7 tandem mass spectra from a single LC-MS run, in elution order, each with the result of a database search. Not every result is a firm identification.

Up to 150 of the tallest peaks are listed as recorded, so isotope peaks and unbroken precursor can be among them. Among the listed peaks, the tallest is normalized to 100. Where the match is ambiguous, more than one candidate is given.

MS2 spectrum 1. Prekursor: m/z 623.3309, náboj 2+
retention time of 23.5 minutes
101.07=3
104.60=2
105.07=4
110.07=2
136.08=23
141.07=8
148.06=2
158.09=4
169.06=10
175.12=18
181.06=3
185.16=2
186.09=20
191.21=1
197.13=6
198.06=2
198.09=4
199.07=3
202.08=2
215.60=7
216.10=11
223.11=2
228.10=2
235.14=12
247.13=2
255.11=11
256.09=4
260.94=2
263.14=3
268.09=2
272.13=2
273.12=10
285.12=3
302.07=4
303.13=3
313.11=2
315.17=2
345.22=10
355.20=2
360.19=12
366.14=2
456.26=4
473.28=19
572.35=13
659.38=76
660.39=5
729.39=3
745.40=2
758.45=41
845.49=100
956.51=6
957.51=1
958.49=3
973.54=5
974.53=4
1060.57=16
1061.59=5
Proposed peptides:
#1 ANSQSVSVQGIR 99%
Modifications: none | Organism: Mus musculus
Matched peaks:
175.12 y1
345.22 y3
473.28 y4
572.35 y5
659.38 y6
758.45 y7
845.49 y8
973.54 y9
1060.57 y10
186.09 b2
273.12 b3
456.26 y4-NH3
956.51 y9-NH3
169.06 b2-NH3
255.11 b3-H2O
256.09 b3-NH3
158.09 a2
198.09 internal SQ-H2O
202.08 internal NS
216.10 internal SQ
285.12 internal SQS-H2O
303.13 internal SQS
315.17 internal QSV
101.07 imm. Q
660.39 y6 13C
957.51 y9-NH3 13C

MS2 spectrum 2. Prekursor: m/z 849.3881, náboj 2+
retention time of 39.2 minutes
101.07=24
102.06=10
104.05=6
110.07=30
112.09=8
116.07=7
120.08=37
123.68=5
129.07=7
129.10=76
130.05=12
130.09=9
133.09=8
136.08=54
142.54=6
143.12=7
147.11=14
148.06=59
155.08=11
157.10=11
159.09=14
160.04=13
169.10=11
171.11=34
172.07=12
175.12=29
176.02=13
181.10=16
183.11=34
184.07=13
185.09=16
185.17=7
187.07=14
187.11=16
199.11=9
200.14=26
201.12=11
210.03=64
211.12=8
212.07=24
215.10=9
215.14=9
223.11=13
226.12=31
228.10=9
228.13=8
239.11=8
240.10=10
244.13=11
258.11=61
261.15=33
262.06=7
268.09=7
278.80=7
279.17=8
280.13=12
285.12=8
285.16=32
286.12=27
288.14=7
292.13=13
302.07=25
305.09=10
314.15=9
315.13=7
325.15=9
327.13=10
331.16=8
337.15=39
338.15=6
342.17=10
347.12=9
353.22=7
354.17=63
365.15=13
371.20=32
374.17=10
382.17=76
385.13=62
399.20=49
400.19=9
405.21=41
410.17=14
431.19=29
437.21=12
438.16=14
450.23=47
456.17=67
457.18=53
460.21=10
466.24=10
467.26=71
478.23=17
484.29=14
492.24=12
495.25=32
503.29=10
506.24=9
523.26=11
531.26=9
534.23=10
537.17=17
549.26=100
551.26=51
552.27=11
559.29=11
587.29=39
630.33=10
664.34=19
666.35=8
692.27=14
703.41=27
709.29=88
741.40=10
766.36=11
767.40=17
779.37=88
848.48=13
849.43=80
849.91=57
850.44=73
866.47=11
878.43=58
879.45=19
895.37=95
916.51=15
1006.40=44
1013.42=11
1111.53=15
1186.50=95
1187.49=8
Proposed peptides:
#1 LGNNIYQWC(+57.02)GSGSNK 99%
Modifications: carbamidomethylation on C9 | Organism: Mus musculus
Matched peaks:
147.11 y1
405.21 y4
492.24 y5
549.26 y6
709.29 y7
895.37 y8
1186.50 y10
171.11 b2
285.16 b3
399.20 b4
129.10 y1-H2O
130.09 y1-NH3
244.13 y2-NH3
331.16 y3-NH3
692.27 y7-NH3
1006.40 y9-NH3
382.17 b4-NH3
495.25 b5-NH3
143.12 a2
371.20 a4
286.12 internal GNN
305.09 internal C(+57.02)GS
101.07 imm. Q
136.08 imm. Y
159.09 imm. W
1187.49 y10 13C

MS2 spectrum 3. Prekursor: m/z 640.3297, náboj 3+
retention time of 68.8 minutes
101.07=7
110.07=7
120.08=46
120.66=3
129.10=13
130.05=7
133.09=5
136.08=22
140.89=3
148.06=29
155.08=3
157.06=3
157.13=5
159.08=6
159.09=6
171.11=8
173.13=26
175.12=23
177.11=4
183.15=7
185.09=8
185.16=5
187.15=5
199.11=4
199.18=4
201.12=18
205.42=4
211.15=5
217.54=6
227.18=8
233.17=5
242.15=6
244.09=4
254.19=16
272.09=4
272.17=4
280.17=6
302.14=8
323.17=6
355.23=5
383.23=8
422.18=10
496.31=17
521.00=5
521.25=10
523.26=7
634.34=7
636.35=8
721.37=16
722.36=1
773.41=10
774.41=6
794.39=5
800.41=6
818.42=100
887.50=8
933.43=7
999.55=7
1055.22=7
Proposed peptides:
#1 SC(+57.02)ASLLLGAIDPSIVSC(+57.02)R 90%
Modifications: carbamidomethylation on C2 and carbamidomethylation on C17 | Organism: Mus musculus
Matched peaks:
175.12 y1
422.18 y3
521.25 y4
634.34 y5
721.37 y6
818.42 y7
933.43 y8
800.41 y7-H2O
242.15 internal LGA
355.23 internal LLGA

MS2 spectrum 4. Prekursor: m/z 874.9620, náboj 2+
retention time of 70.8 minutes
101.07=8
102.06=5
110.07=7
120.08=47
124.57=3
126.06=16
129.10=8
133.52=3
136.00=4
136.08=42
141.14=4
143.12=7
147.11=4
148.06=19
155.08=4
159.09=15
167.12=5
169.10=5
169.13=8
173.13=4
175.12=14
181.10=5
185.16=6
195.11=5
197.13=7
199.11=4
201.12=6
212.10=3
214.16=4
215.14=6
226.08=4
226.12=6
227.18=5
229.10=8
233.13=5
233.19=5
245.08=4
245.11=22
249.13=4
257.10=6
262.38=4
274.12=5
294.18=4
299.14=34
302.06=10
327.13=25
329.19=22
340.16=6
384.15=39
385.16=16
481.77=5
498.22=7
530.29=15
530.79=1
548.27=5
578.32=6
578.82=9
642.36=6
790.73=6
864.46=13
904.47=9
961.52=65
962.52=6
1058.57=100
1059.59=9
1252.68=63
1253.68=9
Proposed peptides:
#1 YYGIPPPPGAFGPFLR 99%
Modifications: none | Organism: Mus musculus
Matched peaks:
175.12 y1
864.46 y8
961.52 y9
1058.57 y10
578.32 y11++
1252.68 y12
327.13 b2
384.15 b3
299.14 a2
155.08 internal PG
167.12 internal PP-CO
195.11 internal PP
226.12 internal PGA
120.08 imm. F
136.08 imm. Y
385.16 b3 13C
962.52 y9 13C
1253.68 y12 13C

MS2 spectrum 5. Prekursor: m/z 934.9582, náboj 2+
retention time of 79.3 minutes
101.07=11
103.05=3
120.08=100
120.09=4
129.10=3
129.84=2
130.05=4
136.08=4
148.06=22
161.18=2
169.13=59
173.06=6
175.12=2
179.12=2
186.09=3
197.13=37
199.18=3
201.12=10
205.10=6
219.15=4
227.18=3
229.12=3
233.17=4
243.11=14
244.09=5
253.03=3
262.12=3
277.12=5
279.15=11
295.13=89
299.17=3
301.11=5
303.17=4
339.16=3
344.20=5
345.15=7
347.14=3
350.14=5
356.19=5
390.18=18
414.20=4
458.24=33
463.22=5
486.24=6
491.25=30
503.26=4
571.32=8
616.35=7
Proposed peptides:
#1 FGGQLLSFDIGDQPVFE 99%
Modifications: none | Organism: Mus musculus
Matched peaks:
148.06 y1
295.13 y2
491.25 y4
205.10 b2
262.12 b3
390.18 b4
503.26 b5
616.35 b6
130.05 y1-H2O
277.12 y2-H2O
486.24 b5-NH3
169.13 internal PV-CO
173.06 internal GD
186.09 internal GQ
197.13 internal PV
199.18 internal LL-CO
201.12 internal LS
227.18 internal LL
229.12 internal DI
243.11 internal GGQ
244.09 internal DQ
299.17 internal GQL
301.11 internal GDQ
344.20 internal PVF
350.14 internal SFD
356.19 internal GGQL
414.20 internal IGDQ
101.07 imm. Q
120.08 imm. F

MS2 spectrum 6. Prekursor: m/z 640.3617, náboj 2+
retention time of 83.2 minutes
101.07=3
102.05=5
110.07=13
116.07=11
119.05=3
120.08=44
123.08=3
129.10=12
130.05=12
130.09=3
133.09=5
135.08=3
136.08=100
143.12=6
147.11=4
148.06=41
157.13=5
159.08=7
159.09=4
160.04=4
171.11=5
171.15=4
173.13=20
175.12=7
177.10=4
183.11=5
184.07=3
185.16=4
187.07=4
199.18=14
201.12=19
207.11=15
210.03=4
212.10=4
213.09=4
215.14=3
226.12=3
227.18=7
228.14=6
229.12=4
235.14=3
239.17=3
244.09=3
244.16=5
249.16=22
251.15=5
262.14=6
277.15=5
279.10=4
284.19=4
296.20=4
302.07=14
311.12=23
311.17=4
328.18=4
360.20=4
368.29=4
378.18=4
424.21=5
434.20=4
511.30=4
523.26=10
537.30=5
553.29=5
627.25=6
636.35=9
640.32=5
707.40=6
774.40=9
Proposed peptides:
#1 TGLSTLLGILYE 50%
#2 none of these 50%
Matched peaks:
148.06 y1
311.12 y2
424.21 y3
707.40 y6
159.08 b2
130.05 y1-H2O
244.16 a3
102.05 imm. E
136.08 imm. Y

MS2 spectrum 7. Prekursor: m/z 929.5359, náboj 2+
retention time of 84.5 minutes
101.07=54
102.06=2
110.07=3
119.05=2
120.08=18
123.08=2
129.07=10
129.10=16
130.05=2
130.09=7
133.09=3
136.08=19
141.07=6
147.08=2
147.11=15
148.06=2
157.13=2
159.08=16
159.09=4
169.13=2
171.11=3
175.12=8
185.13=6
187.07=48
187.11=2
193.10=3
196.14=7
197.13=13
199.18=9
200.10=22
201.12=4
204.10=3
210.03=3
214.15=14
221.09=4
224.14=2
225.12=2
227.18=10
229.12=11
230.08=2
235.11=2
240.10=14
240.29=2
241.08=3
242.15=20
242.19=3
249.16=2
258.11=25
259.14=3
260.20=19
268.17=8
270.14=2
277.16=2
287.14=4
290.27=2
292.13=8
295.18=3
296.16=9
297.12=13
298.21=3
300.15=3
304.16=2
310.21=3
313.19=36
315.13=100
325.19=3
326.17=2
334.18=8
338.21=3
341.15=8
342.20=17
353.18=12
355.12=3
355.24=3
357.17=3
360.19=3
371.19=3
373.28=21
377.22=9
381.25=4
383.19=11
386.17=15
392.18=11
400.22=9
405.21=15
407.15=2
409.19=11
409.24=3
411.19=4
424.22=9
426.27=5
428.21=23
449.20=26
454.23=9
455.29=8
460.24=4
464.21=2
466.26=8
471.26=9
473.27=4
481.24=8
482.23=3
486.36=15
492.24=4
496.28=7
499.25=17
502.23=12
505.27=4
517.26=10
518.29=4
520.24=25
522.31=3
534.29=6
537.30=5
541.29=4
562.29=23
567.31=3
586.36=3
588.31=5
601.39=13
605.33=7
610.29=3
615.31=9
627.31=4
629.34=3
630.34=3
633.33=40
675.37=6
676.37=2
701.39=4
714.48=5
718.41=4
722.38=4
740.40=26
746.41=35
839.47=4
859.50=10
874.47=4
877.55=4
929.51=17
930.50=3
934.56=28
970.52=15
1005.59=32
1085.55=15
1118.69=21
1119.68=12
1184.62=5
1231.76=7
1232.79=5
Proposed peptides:
#1 GEQIAQLIAGYIDIILK 99%
Modifications: none | Organism: Mus musculus
Matched peaks:
147.11 y1
260.20 y2
373.28 y3
486.36 y4
601.39 y5
714.48 y6
877.55 y7
934.56 y8
1118.69 y10
1231.76 y11
187.07 b2
315.13 b3
428.21 b4
499.25 b5
627.31 b6
129.10 y1-H2O
130.09 y1-NH3
242.19 y2-H2O
297.12 b3-H2O
411.19 b4-NH3
481.24 b5-H2O
610.29 b6-NH3
722.38 b7-H2O
159.08 a2
287.14 a3
400.22 a4
471.26 a5
242.15 internal IAG
292.13 internal AGY
298.21 internal LIA
313.19 internal QIA
334.18 internal GYI
342.20 internal IDI
353.18 internal EQI-H2O
355.24 internal QLI
371.19 internal EQI
392.18 internal YID
405.21 internal IAGY
426.27 internal IAQL
449.20 internal GYID
455.29 internal IDII
101.07 imm. Q
102.06 imm. E
136.08 imm. Y

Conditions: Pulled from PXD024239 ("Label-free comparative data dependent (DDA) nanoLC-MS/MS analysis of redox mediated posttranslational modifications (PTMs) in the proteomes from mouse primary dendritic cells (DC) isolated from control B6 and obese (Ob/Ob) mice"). Species of origin: Mus musculus. Digestion of the proteins employed trypsin. Measured on Q Exactive HF.